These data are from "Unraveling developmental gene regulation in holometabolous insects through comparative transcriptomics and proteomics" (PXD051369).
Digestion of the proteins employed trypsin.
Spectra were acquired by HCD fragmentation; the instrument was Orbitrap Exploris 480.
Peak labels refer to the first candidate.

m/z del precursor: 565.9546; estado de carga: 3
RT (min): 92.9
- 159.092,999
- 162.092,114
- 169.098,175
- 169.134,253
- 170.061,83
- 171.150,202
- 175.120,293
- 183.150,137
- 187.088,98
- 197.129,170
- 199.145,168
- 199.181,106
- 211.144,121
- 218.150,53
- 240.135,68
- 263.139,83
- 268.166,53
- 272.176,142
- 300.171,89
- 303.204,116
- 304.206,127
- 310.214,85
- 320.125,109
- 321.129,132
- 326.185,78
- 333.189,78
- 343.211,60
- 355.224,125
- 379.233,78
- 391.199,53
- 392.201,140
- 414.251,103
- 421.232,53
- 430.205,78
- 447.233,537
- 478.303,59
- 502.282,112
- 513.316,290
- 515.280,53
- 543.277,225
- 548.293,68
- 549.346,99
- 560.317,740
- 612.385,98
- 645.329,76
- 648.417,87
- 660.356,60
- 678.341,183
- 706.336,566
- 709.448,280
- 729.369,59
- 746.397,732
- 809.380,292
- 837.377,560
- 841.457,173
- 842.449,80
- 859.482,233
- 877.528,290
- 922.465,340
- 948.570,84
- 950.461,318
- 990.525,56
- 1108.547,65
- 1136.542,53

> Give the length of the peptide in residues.
Residues: 14.

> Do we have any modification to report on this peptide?
No, nothing to report.

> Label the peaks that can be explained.
m/z 175.120: y1
m/z 333.189: y3
m/z 447.233: y4
m/z 560.317: y5
m/z 746.397: y6
m/z 859.482: y7
m/z 990.525: y8
m/z 543.277: b5
m/z 706.336: b6
m/z 837.377: b7
m/z 950.461: b8
m/z 1136.542: b9
m/z 430.205: y4-NH3
m/z 729.369: y6-NH3
m/z 842.449: y7-NH3
m/z 515.280: a5
m/z 678.341: a6
m/z 809.380: a7
m/z 922.465: a8
m/z 1108.547: a9
m/z 272.176: int. LW-CO
m/z 300.171: int. LW
m/z 159.092: imm. W

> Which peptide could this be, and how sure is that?
RPMSAYMLWLNSAR (prob. 99%)
Further peaks fit a co-eluting peptide: VVAPAPIVAPAPVVAPAR, charge 3, m/z 565.68; its peaks: b2 199.145, y3 343.211, y5 513.316, y6 612.385, y9 877.528, y10 948.570